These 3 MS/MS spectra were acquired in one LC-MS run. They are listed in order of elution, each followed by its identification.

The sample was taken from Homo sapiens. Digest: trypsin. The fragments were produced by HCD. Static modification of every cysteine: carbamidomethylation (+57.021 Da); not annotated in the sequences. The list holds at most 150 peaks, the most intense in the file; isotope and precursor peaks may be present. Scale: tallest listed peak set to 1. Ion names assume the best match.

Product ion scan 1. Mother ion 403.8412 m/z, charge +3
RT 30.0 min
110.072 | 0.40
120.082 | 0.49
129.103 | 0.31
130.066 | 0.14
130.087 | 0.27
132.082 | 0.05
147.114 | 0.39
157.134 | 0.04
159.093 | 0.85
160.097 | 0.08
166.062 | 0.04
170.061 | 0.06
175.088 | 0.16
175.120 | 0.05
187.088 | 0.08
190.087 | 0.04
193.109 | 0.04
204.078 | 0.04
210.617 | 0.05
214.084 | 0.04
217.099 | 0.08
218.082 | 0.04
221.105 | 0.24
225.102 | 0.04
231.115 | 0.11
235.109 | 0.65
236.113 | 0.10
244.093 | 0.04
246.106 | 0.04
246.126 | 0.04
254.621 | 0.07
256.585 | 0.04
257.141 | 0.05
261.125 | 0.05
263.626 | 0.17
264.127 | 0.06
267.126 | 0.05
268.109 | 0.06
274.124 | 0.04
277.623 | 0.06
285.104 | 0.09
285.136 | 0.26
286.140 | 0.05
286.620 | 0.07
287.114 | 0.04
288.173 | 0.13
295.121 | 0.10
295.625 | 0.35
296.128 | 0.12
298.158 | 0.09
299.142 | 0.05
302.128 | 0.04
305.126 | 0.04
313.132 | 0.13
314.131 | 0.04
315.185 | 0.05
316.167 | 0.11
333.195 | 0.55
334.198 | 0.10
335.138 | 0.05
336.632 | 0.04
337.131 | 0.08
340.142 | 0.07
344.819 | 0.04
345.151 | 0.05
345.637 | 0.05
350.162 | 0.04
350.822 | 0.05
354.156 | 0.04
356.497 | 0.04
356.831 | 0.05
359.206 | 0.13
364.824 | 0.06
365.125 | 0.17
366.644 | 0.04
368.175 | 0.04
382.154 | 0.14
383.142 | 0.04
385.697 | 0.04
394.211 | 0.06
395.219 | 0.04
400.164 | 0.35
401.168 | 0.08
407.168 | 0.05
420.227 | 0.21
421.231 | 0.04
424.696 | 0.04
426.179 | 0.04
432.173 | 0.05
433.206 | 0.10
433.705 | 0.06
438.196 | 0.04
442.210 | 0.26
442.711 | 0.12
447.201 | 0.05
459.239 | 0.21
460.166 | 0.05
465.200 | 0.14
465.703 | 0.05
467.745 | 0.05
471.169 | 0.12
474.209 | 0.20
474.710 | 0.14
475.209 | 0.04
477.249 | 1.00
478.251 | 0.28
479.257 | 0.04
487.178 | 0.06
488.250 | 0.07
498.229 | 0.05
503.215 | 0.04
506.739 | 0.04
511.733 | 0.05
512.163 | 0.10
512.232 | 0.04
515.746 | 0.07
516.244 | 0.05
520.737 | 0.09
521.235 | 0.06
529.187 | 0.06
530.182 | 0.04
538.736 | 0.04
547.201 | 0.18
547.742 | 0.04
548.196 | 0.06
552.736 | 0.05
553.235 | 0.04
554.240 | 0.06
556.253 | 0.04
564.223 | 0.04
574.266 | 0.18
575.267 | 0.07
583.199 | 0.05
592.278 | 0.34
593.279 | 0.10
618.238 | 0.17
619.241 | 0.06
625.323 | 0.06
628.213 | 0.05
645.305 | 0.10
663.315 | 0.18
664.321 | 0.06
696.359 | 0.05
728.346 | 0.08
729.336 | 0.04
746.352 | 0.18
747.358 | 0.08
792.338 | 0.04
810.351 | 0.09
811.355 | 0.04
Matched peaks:
- Imm-H, 110.07
- Imm-F, 120.08
- y1-H2O, 129.10
- y1-NH3, 130.09
- y1, 147.11
- Imm-W, 159.09
- Imm-W isotope, 160.10
- y3 2+, 210.62
- a2, 235.11
- a2 isotope, 236.11
- int ADG, 244.09
- int FH-CO, 257.14
- int HM[+15.9949], 285.10
- int FH, 285.14
- int FH isotope, 286.14
- y2-H2O, 315.19
- y2-NH3, 316.17
- y2, 333.20
- y2 isotope, 334.20
- b3-H2O, 382.15
- b3, 400.16
- b3 isotope, 401.17
- y3, 420.23
- y3 isotope, 421.23
- int FHM[+15.9949], 432.17
- y8-CH4SO 2+, 442.21
- y8-CH4SO 2+ isotope, 442.71
- y4-H2O, 459.24
- y8-H2O 2+, 465.20
- y8-H2O 2+ isotope, 465.70
- int HM[+15.9949]AD, 471.17
- y8 2+, 474.21
- y8 2+ isotope, 474.71
- y8 2+ 2nd isotope, 475.21
- y4, 477.25
- y4 isotope, 478.25
- y4 2nd isotope, 479.26
- y9-CH4SO 2+, 515.75
- y9-CH4SO 2+ isotope, 516.24
- b4-H2O, 529.19
- y9-H2O 2+, 538.74
- b4, 547.20
- y9 2+, 547.74
- b5-CH4SO, 554.24
- y5-H2O, 574.27
- y5-H2O isotope, 575.27
- y5, 592.28
- y5 isotope, 593.28
- b5, 618.24
- b5 isotope, 619.24
- y6-H2O, 645.31
- y6, 663.32
- y6 isotope, 664.32
- y7-CH4SO, 746.35
- y7-CH4SO isotope, 747.36
- y7-H2O, 792.34
- y7, 810.35
- y7 isotope, 811.36
Likeliest peptide: DFHM[+15.9949]ADGSWK
How sure: 0.99
Modifications: oxidation on M4; Molecular formula: C53H72N14O17S; Explained intensity: 64%; Measured neutral mass: 1208.502 Da

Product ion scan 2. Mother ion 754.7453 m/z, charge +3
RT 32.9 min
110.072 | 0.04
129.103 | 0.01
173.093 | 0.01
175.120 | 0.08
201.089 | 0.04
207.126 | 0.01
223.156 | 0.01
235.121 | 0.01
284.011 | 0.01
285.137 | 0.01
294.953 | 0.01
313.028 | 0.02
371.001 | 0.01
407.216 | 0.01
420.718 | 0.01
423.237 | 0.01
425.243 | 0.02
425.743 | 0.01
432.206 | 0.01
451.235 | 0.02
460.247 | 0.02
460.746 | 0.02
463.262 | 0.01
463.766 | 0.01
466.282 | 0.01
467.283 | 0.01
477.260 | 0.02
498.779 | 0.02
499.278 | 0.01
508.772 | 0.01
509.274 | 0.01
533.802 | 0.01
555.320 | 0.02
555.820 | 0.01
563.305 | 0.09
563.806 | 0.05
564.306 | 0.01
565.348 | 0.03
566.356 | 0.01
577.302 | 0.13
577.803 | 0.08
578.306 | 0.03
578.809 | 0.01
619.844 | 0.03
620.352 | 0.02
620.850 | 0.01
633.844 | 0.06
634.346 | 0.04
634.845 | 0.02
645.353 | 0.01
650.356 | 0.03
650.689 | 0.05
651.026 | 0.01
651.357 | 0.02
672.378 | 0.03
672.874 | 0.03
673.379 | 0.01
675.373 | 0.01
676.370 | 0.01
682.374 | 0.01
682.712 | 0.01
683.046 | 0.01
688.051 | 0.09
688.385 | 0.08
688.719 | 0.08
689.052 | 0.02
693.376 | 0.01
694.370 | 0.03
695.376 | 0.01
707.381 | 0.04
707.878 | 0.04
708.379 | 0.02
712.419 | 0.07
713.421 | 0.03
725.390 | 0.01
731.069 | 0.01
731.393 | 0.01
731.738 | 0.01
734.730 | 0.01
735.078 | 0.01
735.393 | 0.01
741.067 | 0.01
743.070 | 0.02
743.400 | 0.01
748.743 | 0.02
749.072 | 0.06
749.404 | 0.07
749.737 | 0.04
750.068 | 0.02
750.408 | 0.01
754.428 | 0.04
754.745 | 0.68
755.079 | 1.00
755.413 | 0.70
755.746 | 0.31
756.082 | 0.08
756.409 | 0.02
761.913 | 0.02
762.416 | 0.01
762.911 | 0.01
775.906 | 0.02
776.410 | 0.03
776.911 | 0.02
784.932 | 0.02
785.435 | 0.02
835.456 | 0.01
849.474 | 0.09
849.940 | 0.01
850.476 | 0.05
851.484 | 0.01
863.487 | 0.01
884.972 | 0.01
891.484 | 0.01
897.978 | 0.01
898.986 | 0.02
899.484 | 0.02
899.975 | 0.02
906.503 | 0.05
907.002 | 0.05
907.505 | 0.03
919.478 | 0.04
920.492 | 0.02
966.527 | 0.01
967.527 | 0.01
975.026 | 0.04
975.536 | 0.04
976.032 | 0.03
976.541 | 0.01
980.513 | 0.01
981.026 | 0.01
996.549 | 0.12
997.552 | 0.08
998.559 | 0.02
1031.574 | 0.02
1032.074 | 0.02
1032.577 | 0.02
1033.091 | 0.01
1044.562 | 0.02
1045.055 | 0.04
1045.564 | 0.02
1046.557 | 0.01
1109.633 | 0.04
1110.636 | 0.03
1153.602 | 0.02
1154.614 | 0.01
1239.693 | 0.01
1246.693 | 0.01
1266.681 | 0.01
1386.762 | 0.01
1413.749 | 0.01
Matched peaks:
- Imm-H, 110.07
- a2, 173.09
- y1, 175.12
- b2, 201.09
- int PH-CO, 207.13
- int PH, 235.12
- int FH, 285.14
- a4, 423.24
- y6 2+, 425.24
- y6 2+ isotope, 425.74
- int FHF, 432.21
- b4, 451.24
- b8 2+, 460.25
- b8 2+ isotope, 460.75
- y3, 466.28
- y3 isotope, 467.28
- y7 2+, 498.78
- y7 2+ isotope, 499.28
- b9 2+, 508.77
- b9 2+ isotope, 509.27
- y8 2+, 555.32
- y8 2+ isotope, 555.82
- y4, 565.35
- y4 isotope, 566.36
- b10 2+, 577.30
- b10 2+ isotope, 577.80
- b10 2+ 2nd isotope, 578.31
- b10 2+ 3rd isotope, 578.81
- b11 2+, 633.84
- b11 2+ isotope, 634.35
- b11 2+ 2nd isotope, 634.85
- y15 3+, 650.36
- y15 3+ isotope, 650.69
- y15 3+ 2nd isotope, 651.03
- y15 3+ 3rd isotope, 651.36
- y10 2+, 672.38
- y10 2+ isotope, 672.87
- y10 2+ 2nd isotope, 673.38
- y16 3+, 688.05
- y16 3+ isotope, 688.39
- y16 3+ 2nd isotope, 688.72
- y16 3+ 3rd isotope, 689.05
- b6, 694.37
- b6 isotope, 695.38
- b12 2+, 707.38
- b12 2+ isotope, 707.88
- b12 2+ 2nd isotope, 708.38
- y5, 712.42
- y5 isotope, 713.42
- y17 3+, 731.07
- parent-H2O 3+, 748.74
- parent-NH3 3+, 749.07
- parent-NH3 3+ isotope, 749.40
- parent-NH3 3+ 2nd isotope, 749.74
- parent-NH3 3+ 3rd isotope, 750.07
- parent 3+, 754.75
- parent 3+ isotope, 755.08
- parent 3+ 2nd isotope, 755.41
- parent 3+ 3rd isotope, 755.75
- b13 2+, 775.91
- b13 2+ isotope, 776.41
- b13 2+ 2nd isotope, 776.91
- y12 2+, 784.93
- y12 2+ isotope, 785.44
- y6, 849.47
- y6 isotope, 850.48
- y6 2nd isotope, 851.48
- a8, 891.48
- y14-NH3 2+, 897.98
- b15 2+, 898.99
- b15 2+ isotope, 899.48
- y14 2+, 906.50
- y14 2+ isotope, 907.00
- y14 2+ 2nd isotope, 907.51
- b8, 919.48
- y15-NH3 2+, 966.53
- y15 2+, 975.03
- b16 2+, 980.51
- y7, 996.55
- y7 isotope, 997.55
- y7 2nd isotope, 998.56
- y16 2+, 1031.57
- y16 2+ isotope, 1032.07
- y16 2+ 2nd isotope, 1032.58
- b17 2+, 1044.56
- b17 2+ isotope, 1045.06
- b17 2+ 2nd isotope, 1045.56
- y8, 1109.63
- y8 isotope, 1110.64
- b10, 1153.60
- b10 isotope, 1154.61
- y9, 1246.69
- b11, 1266.68
- b12, 1413.75
Likeliest peptide: AELHSRPQPHIFHFVYKR
How sure: 0.99
Modifications: none; Molecular formula: C106H156N32O24; Explained intensity: 88%; Measured neutral mass: 2261.214 Da

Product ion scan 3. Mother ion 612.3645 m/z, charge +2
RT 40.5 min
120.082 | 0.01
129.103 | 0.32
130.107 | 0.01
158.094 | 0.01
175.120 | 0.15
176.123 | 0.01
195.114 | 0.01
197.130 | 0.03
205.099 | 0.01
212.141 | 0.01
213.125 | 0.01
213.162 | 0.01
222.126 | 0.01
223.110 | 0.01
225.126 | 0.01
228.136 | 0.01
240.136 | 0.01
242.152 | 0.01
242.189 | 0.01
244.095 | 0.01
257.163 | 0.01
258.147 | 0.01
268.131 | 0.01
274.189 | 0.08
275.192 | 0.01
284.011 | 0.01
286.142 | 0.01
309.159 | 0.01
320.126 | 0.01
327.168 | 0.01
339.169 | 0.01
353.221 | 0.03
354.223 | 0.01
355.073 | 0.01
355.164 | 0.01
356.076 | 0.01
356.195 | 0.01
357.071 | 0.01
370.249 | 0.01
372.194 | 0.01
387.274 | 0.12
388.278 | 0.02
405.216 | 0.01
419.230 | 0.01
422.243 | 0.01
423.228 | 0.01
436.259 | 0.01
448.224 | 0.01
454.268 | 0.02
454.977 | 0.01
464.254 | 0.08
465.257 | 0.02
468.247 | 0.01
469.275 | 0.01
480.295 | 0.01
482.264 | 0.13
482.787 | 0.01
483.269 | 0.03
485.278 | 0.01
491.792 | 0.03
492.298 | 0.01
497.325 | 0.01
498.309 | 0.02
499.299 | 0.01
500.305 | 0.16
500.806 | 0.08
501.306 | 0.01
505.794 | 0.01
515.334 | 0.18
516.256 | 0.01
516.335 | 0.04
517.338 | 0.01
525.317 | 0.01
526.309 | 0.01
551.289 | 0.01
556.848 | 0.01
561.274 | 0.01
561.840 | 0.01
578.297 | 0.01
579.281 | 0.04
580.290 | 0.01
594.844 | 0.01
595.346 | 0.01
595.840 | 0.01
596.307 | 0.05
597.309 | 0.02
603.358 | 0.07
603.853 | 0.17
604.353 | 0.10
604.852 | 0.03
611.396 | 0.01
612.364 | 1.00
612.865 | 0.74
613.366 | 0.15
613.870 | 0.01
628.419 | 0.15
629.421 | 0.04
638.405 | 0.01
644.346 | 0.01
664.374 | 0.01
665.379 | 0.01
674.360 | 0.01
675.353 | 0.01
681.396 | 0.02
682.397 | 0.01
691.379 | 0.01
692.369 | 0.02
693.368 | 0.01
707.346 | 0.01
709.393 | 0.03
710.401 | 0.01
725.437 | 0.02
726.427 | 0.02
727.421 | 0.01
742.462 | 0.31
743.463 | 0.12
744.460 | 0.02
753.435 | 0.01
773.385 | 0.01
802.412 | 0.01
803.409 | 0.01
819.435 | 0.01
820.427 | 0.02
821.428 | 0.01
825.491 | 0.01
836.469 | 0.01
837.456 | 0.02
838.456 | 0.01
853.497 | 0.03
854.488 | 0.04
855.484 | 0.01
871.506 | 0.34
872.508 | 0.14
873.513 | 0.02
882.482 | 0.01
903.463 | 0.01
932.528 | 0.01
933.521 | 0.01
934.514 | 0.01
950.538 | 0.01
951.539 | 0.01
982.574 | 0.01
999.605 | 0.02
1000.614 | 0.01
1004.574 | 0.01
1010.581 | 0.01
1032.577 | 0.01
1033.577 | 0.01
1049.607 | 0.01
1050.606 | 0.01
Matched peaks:
- y1-NH3, 158.09
- y1, 175.12
- y1 isotope, 176.12
- a2, 197.13
- int LV, 213.16
- b2, 225.13
- int NL, 228.14
- int KE-H2O, 240.14
- int LQ, 242.15
- int LK, 242.19
- int EN, 244.10
- y2-NH3, 257.16
- int KE, 258.15
- y2, 274.19
- y2 isotope, 275.19
- b3, 353.22
- b3 isotope, 354.22
- int NLQ, 356.20
- y3-NH3, 370.25
- y3, 387.27
- y3 isotope, 388.28
- b7 2+, 419.23
- y7 2+, 436.26
- a4, 454.27
- b4-H2O, 464.25
- b4-H2O isotope, 465.26
- b4, 482.26
- b4 isotope, 483.27
- int LKEN, 485.28
- y8-NH3 2+, 491.79
- y8-NH3 2+ isotope, 492.30
- y4-H2O, 497.33
- y4-NH3, 498.31
- y8 2+, 500.31
- y8 2+ isotope, 500.81
- y8 2+ 2nd isotope, 501.31
- y4, 515.33
- y4 isotope, 516.34
- y4 2nd isotope, 517.34
- y9 2+, 556.85
- b5-H2O, 578.30
- b5-NH3, 579.28
- b5, 596.31
- b5 isotope, 597.31
- parent-H2O 2+, 603.36
- parent-NH3 2+, 603.85
- parent-NH3 2+ isotope, 604.35
- parent-NH3 2+ 2nd isotope, 604.85
- parent 2+, 612.36
- parent 2+ isotope, 612.87
- parent 2+ 2nd isotope, 613.37
- parent 2+ 3rd isotope, 613.87
- y5, 628.42
- y5 isotope, 629.42
- a6, 681.40
- a6 isotope, 682.40
- b6-H2O, 691.38
- b6-NH3, 692.37
- b6-NH3 isotope, 693.37
- b6, 709.39
- b6 isotope, 710.40
- y6-NH3, 725.44
- y6, 742.46
- y6 isotope, 743.46
- y6 2nd isotope, 744.46
- b7-H2O, 819.44
- b7-NH3, 820.43
- b7-NH3 isotope, 821.43
- b7, 837.46
- b7 isotope, 838.46
- y7-H2O, 853.50
- y7, 871.51
- y7 isotope, 872.51
- y7 2nd isotope, 873.51
- b8-H2O, 932.53
- b8, 950.54
- b8 isotope, 951.54
- y8-NH3, 982.57
- y8, 999.61
- y8 isotope, 1000.61
- b9-NH3, 1032.58
- b9-NH3 isotope, 1033.58
- b9, 1049.61
- b9 isotope, 1050.61
Likeliest peptide: [-17.0265]-QLKENLQLVR
How sure: 0.99
Modifications: cyclisation to pyroglutamate on the N-terminus; Molecular formula: C54H94N16O16; Explained intensity: 88%; Measured neutral mass: 1222.714 Da